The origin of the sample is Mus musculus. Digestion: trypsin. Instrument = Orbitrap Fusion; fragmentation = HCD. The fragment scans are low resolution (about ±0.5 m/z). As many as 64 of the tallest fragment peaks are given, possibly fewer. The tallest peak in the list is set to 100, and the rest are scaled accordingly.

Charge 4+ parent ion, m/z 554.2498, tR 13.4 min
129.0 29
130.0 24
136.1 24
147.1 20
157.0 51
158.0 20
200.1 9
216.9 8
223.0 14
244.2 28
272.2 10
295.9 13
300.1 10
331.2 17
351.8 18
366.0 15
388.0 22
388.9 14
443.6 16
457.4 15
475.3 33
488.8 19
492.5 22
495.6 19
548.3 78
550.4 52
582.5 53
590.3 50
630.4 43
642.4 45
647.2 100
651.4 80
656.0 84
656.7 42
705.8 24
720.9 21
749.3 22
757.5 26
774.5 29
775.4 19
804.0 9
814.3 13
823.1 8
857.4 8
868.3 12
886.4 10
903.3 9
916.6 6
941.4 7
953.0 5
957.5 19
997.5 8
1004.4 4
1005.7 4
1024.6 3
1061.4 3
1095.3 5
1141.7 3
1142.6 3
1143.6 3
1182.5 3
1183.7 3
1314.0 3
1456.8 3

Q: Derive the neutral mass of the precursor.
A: 2212.970 Da, calculated as (m/z − 1.00728) × 4.

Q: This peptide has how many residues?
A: Residue count: 21.

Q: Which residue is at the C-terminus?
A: Lysine, written K.

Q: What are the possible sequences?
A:
1. WLHSGRGDDASEEGQNGSSPK - 99%

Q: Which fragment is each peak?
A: y1 +K = 147.1, y2 +P = 244.2, y3 +S = 331.2, y5 +GS = 475.3, y8 +GQN = 774.5, y8++ = 388.0, y9 +E = 903.3, b2 +WL = 300.1, b9 = 1024.6, b10 +A = 1095.3, b10++ = 548.3, b10+++ = 366.0, b11 +S = 1182.5, b12++ +E = 656.0, b13++ +E = 720.9, b14++ +G = 749.3, y1-H2O = 129.0, y9-NH3 = 886.4, y20-H2O++ = 1005.7, a2 = 272.2

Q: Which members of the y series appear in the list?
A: y1, y2, y3, y5, y8 and y9.